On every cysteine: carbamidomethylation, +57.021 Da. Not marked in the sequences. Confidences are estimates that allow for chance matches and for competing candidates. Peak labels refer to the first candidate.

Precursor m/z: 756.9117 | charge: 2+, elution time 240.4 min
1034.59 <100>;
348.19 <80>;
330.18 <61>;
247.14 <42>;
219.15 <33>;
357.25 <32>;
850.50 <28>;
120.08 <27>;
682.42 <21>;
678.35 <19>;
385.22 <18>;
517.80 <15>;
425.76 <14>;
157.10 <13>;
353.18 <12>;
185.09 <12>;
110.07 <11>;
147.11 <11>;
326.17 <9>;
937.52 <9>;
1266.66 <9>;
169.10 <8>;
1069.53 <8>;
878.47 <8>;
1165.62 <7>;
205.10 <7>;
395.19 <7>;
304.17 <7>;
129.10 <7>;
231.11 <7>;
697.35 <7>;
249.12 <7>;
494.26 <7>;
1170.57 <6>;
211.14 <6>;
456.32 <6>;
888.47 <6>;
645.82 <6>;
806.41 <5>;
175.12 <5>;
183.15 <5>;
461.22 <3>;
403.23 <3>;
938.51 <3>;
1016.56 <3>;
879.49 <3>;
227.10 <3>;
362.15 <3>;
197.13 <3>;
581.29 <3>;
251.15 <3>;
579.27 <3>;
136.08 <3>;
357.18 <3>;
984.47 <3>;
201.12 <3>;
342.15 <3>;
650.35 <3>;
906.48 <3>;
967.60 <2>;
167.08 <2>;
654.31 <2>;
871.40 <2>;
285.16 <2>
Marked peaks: {"y1 +K": 147.11, "y3 +PL": 357.25, "y4 +V": 456.32, "y6 +PE": 682.42, "y8 +PA": 850.50, "y8^2": 425.76, "y10 +PS": 1034.59, "y10^2": 517.80, "y11 +M": 1165.62, "b2 +VF": 247.14, "b3 +T": 348.19, "y1-18": 129.10, "b3-18": 330.18, "b4-18": 461.22, "a2": 219.15, "internal-PS-28": 157.10, "internal-PS-18": 167.08, "internal-PA": 169.10, "internal-PL-28": 183.15, "internal-PS": 185.09, "internal-VP": 197.13, "internal-PL": 211.14, "internal-PE": 227.10, "internal-FT-18": 231.11, "internal-FT": 249.12, "internal-PEV": 326.17, "internal-PSPA": 353.18, "internal-PAPE": 395.19, "internal-PAPEV": 494.26, "internal-PSPAPE": 579.27, "immonium F": 120.08}
Peptide: VFTMPSPAPEVPLK
Conf.: 99%
Modifications: none
Monoisotopic mass: 1511.8058 Da
Mass error: +2.0 ppm
Explained intensity: 76%
Cleavages seen: 8 of 13
Protein match: Nuclear pore complex protein Nup98-Nup96 (NUP98, P52948)
Protein positions: 1094-1107
Measured neutral mass: 1511.809 Da
Order not fixed by the main ion series: V1-F2, P5-S6, P7-A8, P9-E10, P12-L13

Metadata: Taxon: Homo sapiens. The fragments were produced by HCD.